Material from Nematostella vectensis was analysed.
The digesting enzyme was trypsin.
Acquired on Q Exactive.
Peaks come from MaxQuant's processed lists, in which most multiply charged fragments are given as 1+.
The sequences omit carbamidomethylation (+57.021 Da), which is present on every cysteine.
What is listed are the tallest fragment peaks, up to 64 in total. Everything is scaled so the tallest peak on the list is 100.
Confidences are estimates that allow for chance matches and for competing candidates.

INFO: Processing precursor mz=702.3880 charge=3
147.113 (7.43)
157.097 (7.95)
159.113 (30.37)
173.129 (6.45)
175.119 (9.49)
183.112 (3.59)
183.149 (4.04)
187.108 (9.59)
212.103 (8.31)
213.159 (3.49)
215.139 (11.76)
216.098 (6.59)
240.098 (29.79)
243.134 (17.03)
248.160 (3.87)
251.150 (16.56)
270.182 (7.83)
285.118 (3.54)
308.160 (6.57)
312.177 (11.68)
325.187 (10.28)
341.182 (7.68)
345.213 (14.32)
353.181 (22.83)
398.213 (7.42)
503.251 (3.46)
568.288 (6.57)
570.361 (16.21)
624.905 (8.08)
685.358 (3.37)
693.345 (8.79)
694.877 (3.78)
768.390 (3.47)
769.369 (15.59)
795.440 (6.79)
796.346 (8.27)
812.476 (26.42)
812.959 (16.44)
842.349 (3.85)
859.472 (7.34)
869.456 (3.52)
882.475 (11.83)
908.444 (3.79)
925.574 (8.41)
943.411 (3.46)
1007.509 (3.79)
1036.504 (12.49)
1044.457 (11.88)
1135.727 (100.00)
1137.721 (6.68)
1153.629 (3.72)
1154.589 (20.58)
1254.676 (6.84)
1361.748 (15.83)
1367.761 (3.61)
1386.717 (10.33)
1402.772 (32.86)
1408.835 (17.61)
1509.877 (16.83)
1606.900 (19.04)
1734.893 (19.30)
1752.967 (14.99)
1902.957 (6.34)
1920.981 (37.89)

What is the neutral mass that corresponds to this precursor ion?
2104.142 Da, from (m/z − 1.00728) × 3.

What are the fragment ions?
1135.727 y10 | 240.098 b2 | 353.181 b3 | 1606.900 y14-NH3 | 1408.835 y12 | 243.134 LE internal | 1509.877 y13 | 570.361 y5 | 1752.967 y15 | 345.213 y3 | 215.139 LE-CO internal | 325.187 a3 | 925.574 y8 | 212.103 a2 | 624.905 y11^2 | 147.113 y1 | 216.098 NT internal | 248.160 y2 | 768.390 b13^2

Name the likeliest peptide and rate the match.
{"[Gln->pyro-Glu]-QQLENTCLPILNKPKPTK": "99%"}

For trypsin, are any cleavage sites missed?
No site was missed.

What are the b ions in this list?
b2, b3 and b13.

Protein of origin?
Uncharacterized protein (NEMVEDRAFT_v1g233881, A7RFJ9), residues 778 to 795.

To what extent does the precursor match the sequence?
The m/z calculates to 702.3856, so the error is +3.4 ppm.